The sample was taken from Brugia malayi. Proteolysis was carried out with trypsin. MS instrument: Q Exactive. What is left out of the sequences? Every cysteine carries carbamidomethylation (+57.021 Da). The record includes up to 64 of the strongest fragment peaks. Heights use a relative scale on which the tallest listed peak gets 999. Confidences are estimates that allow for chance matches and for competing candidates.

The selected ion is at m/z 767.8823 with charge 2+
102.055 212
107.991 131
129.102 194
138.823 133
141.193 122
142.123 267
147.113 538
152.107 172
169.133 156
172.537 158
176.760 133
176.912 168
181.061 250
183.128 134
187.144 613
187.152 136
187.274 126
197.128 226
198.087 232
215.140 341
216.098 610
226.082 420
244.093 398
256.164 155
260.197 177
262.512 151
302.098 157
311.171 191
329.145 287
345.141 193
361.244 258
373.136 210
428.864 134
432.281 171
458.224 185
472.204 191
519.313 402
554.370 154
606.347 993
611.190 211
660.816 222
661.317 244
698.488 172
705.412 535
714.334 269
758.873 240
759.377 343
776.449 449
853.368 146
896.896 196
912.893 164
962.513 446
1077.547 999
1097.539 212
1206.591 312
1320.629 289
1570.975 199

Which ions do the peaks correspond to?
147.113 → y(1) +K
260.197 → y(2) +L
361.244 → y(3) +T
432.281 → y(4) +A
519.313 → y(5) +S
606.347 → y(6) +S
705.412 → y(7) +V
776.449 → y(8) +A
962.513 → y(10) +GE
1077.547 → y(11) +N[+0.9840]
1206.591 → y(12) +E
1320.629 → y(13) +N
660.816 → y(13)^2+
215.140 → b(2) +LT
458.224 → b(4) +NE
129.102 → y(1)-H2O
197.128 → b(2)-H2O
311.171 → b(3)-H2O
187.144 → a(2)
758.873 → precursor-H2O^2+
759.377 → precursor-NH3^2+
198.087 → internal TN-H2O
216.098 → internal TN
226.082 → internal NE-H2O
244.093 → internal NE
302.098 → internal EN[+0.9840]G
345.141 → internal TNE
373.136 → internal N[+0.9840]GEA
102.055 → immonium E
661.317 → y(13)^2+ isotope

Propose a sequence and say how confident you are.
LTNEN[+0.9840]GEAVSSATLK
Confidence: 99%

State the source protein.
Prion-like-, putative (Bma-ketn-1, A0A4E9FQM8), residues 3068 to 3082.

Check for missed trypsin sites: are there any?
No missed cleavages.

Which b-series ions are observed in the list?
b2 and b4.